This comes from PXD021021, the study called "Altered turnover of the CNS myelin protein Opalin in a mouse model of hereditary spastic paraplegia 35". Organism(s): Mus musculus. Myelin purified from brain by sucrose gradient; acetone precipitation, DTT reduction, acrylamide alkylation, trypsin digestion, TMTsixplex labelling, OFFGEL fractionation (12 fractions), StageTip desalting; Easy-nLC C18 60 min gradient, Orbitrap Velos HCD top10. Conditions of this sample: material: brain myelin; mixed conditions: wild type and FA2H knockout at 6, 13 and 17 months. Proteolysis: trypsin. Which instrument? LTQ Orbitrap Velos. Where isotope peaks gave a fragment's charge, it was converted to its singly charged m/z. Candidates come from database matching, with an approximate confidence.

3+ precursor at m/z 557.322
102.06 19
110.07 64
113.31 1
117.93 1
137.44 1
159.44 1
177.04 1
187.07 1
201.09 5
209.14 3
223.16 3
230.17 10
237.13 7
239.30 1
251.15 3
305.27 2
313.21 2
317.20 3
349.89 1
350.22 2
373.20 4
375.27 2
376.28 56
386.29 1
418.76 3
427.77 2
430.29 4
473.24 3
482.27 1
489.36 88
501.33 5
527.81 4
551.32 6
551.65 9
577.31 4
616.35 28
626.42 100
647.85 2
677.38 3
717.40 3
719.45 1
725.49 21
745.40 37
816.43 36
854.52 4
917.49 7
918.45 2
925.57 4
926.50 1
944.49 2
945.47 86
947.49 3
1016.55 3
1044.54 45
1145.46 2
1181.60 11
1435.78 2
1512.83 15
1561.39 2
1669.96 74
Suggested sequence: [TMT6plex]-SLADEAEVHLK[TMT6plex] 99%
Mods: a TMT 6/10/11-plex tag on the N-terminus and a TMT 6/10/11-plex tag on K11 | Share of listed intensity explained: 91% | Source protein: Growth arrest-specific protein 7 (Gas7, Q60780) | Protein's organism: Mus musculus | Observed mass: 1668.944 Da | Residues the ladder does not order: none
Identified fragments:
376.28	y1+
489.36	y2+
626.42	y3+
725.49	y4+
854.52	y5+
427.77	y5++
925.57	y6+
527.81	y7++
317.20	b1+
430.29	b2+
501.33	b3+
616.35	b4+
745.40	b5+
816.43	b6+
945.47	b7+
1044.54	b8+
1181.60	b9+
647.85	b10++
717.40	a5+
1016.55	a8+
551.32	prec-H2O+++
551.65	prec-NH3+++
1669.96	prec+
187.07	internal-AD
201.09	internal-EA
209.14	internal-VH-CO
223.16	internal-HL-CO
237.13	internal-VH
251.15	internal-HL
350.22	internal-VHL
102.06	Imm-E
110.07	Imm-H
230.17	tag ion